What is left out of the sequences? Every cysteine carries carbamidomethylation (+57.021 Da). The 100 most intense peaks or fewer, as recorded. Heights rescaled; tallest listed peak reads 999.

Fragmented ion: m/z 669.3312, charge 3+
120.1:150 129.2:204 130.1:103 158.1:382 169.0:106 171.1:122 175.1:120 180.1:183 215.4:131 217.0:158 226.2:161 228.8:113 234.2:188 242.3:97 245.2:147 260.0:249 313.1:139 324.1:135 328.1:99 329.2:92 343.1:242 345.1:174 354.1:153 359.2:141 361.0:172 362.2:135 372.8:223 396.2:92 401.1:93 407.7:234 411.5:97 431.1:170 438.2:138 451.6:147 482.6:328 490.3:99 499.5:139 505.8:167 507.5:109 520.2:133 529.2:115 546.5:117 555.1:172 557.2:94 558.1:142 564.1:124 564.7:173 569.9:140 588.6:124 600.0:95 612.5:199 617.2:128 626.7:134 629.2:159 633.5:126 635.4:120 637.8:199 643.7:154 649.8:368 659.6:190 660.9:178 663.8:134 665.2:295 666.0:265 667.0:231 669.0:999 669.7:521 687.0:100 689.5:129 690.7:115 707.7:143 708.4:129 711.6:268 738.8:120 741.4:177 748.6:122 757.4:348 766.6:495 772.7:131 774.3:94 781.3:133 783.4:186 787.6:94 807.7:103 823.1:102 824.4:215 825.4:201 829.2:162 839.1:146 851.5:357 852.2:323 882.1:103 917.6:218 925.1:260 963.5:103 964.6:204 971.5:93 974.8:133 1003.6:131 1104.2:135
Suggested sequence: (+43.01)-NFGIMAHIDAGKTTTTER
Assignment confidence: probable, 90%
Formula: C84H136N26O29S; Calculated monoisotopic mass: 2004.9687 Da; Error: +1.5 ppm; Explained intensity: 21%; Bond coverage: 10 of 17; From protein: Elongation factor G (fusA, A9W4P8); Location: 12-29; Protein's organism: Methylorubrum extorquens; Neutral mass: 2004.972 Da; Order taken from the database: M5-A6, I8-D9, G11-K12, T13-E17
Peaks accounted for:
- 766.6: y14++
- 158.1: b1+
- 649.8: b12++
- 851.5: y16++
- 482.6: y9++
- 665.2: y12++
- 925.1: y17++
- 407.7: b7++
- 964.6: y9+
- 120.1: imm. F
- 708.4: y6+
- 617.2: y17+++
- 175.1: y1+
- 823.1: y15++
- 557.2: b10++

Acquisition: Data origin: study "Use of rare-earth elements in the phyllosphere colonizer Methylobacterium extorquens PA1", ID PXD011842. Taxon: Methylorubrum extorquens PA1. Recorded for this sample: strain: PA1; material: bacterial cells. Cleaved with trypsin. Peptides were fragmented with HCD and the spectra were recorded on Orbitrap Fusion. Fragment masses are of low resolution, good to about 0.5 m/z.